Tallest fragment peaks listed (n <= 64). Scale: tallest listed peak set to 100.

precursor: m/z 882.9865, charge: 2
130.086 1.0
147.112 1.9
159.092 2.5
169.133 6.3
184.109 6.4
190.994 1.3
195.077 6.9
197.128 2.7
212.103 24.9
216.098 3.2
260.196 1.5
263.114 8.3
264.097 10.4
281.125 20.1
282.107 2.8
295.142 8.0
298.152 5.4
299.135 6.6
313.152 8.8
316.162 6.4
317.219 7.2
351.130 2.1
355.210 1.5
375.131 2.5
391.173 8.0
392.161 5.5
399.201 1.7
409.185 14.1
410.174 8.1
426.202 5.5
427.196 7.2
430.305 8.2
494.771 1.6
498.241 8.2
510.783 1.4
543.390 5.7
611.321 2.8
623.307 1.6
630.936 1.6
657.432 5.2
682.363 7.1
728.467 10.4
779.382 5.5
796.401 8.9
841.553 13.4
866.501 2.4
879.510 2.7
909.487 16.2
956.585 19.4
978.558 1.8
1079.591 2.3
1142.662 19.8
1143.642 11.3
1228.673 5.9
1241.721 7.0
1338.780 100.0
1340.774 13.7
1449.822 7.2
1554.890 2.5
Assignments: y1 +K (147.112) | y2 +I (260.196) | y3 +G (317.219) | y4 +L (430.305) | y5 +I (543.390) | y6 +N (657.432) | y7 +A (728.467) | y8 +L (841.553) | y9 +D (956.585) | y10 +W (1142.662) | y11 +V (1241.721) | y12 +P (1338.780) | b2 +NP (212.103) | b3 +S (299.135) | b4 +Q (427.196) | b6 +PV (623.307) | y1-NH3 (130.086) | y13-NH3 (1449.822) | b2-NH3 (195.077) | b3-H2O (281.125) | b3-NH3 (282.107) | b4-H2O (409.185) | b4-NH3 (410.174) | a2 (184.109) | a4 (399.201) | int(PV-CO) (169.133) | int(PV) (197.128) | int(SQ) (216.098) | int(PSQ-H2O) (295.142) | int(PSQ) (313.152) | int(PVWDL) (611.321) | W immonium (159.092)
Call: NPSQPVWDLANILGIK
P(correct): 0.99
Modified residues: none; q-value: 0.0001; Protein match: Carboxylic ester hydrolase (LOC113500905, A0A7E5WAE0); Residues: 227-242; Organism: Trichoplusia ni; Residues the ladder does not order: N1-P2

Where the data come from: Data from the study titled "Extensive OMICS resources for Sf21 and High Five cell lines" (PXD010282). The study's record names Spodoptera frugiperda and Trichoplusia ni. The sample: strain: High Five; material: cells; extract: tryptic peptides, high pH reversed-phase prefractionated; method: MaxQuant Andromeda peak list, HCD FTMS. Digestion enzyme: trypsin. Peaks come from MaxQuant's processed lists, in which most multiply charged fragments are given as 1+.